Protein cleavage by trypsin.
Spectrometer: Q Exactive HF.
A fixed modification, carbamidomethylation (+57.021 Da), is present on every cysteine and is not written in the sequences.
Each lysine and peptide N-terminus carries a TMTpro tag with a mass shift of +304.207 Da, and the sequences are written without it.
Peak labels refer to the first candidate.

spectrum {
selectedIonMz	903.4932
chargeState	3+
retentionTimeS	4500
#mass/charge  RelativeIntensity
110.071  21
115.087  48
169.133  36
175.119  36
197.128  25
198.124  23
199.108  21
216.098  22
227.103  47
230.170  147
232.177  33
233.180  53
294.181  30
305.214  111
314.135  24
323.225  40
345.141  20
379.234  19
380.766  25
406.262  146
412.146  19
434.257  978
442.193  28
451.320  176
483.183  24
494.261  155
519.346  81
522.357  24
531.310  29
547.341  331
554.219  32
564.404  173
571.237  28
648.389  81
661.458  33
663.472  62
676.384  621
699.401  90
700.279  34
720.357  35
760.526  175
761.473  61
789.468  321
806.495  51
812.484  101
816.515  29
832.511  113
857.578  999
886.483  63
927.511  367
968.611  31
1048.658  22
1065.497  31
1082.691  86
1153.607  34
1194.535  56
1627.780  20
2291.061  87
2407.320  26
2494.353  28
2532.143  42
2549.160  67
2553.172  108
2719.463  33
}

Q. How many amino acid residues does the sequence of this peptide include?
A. It has 19 residues.

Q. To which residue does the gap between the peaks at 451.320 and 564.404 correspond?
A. Spacing 113.084 -> leucine or isoleucine (L/I), residue mass 113.084.

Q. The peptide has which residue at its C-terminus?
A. That is lysine (K).

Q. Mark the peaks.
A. 169.133: int(PV-28); 197.128: int(PV); 199.108: int(PE-28); 216.098: int(SQ); 227.103: int(PE); 294.181: int(PPV); 305.214: cleaved tag; 314.135: int(PES); 345.141: int(ESQ); 379.234: int(PPAL); 380.766: y4(2+); 406.262: a1; 434.257: b1; 442.193: int(PESQ); 451.320: y1; 494.261: int(PPALD); 531.310: b2; 564.404: y2; 571.237: int(PESQE); 663.472: y3; 699.401: b4; 700.279: int(PESQEE); 760.526: y4; 812.484: b5; 857.578: y5; 927.511: b6; 968.611: y6-17; 1082.691: y7; 1153.607: b8

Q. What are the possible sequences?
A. EPPALDPESQEEPQPPVLK (almost certain)